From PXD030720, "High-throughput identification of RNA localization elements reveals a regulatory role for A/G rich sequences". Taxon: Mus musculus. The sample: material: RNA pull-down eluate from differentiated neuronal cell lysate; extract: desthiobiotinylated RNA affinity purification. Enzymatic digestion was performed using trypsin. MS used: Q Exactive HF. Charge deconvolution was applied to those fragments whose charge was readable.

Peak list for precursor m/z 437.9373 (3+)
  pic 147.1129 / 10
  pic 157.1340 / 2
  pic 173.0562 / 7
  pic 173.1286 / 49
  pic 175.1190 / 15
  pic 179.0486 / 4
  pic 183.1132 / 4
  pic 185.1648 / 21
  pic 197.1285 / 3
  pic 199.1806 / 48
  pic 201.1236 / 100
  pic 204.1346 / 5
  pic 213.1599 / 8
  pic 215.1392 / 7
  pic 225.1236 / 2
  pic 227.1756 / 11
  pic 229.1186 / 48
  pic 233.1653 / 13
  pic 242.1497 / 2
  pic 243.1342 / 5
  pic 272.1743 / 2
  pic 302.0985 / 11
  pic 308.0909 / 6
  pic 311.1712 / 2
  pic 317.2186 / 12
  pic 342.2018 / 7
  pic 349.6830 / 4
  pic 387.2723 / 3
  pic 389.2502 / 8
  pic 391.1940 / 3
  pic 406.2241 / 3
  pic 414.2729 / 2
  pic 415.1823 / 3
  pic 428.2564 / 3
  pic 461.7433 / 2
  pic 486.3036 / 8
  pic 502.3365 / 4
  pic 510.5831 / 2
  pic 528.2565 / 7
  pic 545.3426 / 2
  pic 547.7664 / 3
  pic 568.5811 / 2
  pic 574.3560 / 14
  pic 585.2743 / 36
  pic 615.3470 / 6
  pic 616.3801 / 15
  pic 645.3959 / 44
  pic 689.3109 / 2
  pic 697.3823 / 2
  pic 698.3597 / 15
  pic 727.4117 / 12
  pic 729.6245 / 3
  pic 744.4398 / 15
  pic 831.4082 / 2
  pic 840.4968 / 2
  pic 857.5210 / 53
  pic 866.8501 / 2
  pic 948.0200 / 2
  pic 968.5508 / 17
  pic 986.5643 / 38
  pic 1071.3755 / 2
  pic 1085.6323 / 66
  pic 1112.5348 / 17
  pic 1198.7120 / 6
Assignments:
1085.6323 → y9
857.5210 → y7
199.1806 → a2
616.3801 → y5
744.4398 → y6
175.1190 → y1
727.4117 → y6-NH3
227.1756 → b2
342.2018 → b3
1198.7120 → y10
840.4968 → y7-NH3
Top candidate: LLDIIQSILQR [near certain]
Modified residues: none
Formula: C59H106N16O17
Precursor error: -1.6 ppm
Explained intensity: 30%
Backbone bonds with an ion: 7 of 10
Protein match: Selection and upkeep of intraepithelial T-cells protein 5 (Skint5, A7XUY5)
Organism: Mus musculus
Precursor neutral mass: 1310.790 Da